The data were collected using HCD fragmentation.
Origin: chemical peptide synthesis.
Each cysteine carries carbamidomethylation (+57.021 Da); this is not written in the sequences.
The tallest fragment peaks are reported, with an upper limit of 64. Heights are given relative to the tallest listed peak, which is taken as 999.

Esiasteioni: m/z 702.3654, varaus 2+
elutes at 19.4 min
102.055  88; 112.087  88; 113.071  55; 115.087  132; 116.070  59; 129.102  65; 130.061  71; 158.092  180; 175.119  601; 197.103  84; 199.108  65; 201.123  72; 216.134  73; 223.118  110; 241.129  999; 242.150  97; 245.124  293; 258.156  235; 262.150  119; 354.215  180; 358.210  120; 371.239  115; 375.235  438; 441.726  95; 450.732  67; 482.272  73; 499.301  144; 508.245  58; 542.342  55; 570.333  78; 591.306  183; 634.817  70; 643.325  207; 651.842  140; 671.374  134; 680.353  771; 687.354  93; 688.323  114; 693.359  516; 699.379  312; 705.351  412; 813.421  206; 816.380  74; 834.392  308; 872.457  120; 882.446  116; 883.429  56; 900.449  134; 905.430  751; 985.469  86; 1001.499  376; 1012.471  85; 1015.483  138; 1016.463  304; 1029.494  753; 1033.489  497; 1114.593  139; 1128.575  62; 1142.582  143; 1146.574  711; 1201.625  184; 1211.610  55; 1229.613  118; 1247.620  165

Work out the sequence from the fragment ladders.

The precursor at m/z 702.3654, charge 2+, has a neutral mass of 1402.716 Da.

The y series goes from the C-terminus, and its starting value is water plus a proton (19.018):
y1 175.119: +156.101 = R
y2 262.150: +87.031 = S
y3 375.235: +113.085 = L/I
y5 591.306: +216.071 = a gap that could be D + T, or E + S
y6 705.351: +114.045 = N
y7 834.392: +129.041 = E
y8 905.430: +71.038 = A
y9 1033.489: +128.059 = Q
y10 1146.574: +113.085 = L/I
The whole peptide (MH+) lies 257.15 above the last y ion, matching a gap that could be E + K, or R + T

From the N-terminus, the b series, with one proton (1.007) as its origin:
b2 258.156: +257.149 = a gap that could be E + K, or R + T
b3 371.239: +113.083 = L/I
b4 499.301: +128.062 = Q
b5 570.333: +71.032 = A
b6 699.379: +129.046 = E
b7 813.421: +114.042 = N
b8 900.449: +87.028 = S
b9 1029.494: +129.045 = E
b10 1142.582: +113.088 = L/I
b11 1229.613: +87.031 = S
Remaining mass between the last b ion and MH+ - H2O: 156.10 = R

Putting the steps together: <257.149>LQAENSELSR. This is not a full sequence. L = Leu or Ile.

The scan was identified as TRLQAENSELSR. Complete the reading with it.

257.149 = TR (calculated 257.149)
Peptide mass: 1402.716 Da (calculated).

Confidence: almost certain, 99%
Explained peaks: 102.055 [imm E]; 112.087 [imm R-NH3]; 158.092 [y1-NH3]; 175.119 [y1]; 201.123 [internal LS]; 241.129 [b2-NH3]; 242.150 [internal LQ]; 245.124 [y2-NH3]; 258.156 [b2]; 262.150 [y2]; 354.215 [b3-NH3]; 358.210 [y3-NH3]; 371.239 [b3]; 375.235 [y3]; 441.726 [b8-H2O++]; 450.732 [b8++]; 482.272 [b4-NH3]; 499.301 [b4]; 508.245 [y9-H2O++]; 542.342 [a5]; 570.333 [b5]; 591.306 [y5]; 643.325 [y11-NH3++]; 651.842 [y11++]; 688.323 [y6-NH3]; 693.359 [p-H2O++]; 699.379 [b6]; 705.351 [y6]; 813.421 [b7]; 816.380 [y7-H2O]; 834.392 [y7]; 872.457 [a8]; 882.446 [b8-H2O]; 883.429 [b8-NH3]; 900.449 [b8]; 905.430 [y8]; 1001.499 [a9]; 1012.471 [b9-NH3]; 1015.483 [y9-H2O]; 1016.463 [y9-NH3]; 1029.494 [b9]; 1033.489 [y9]; 1142.582 [b10]; 1146.574 [y10]; 1211.610 [b11-H2O]; 1229.613 [b11]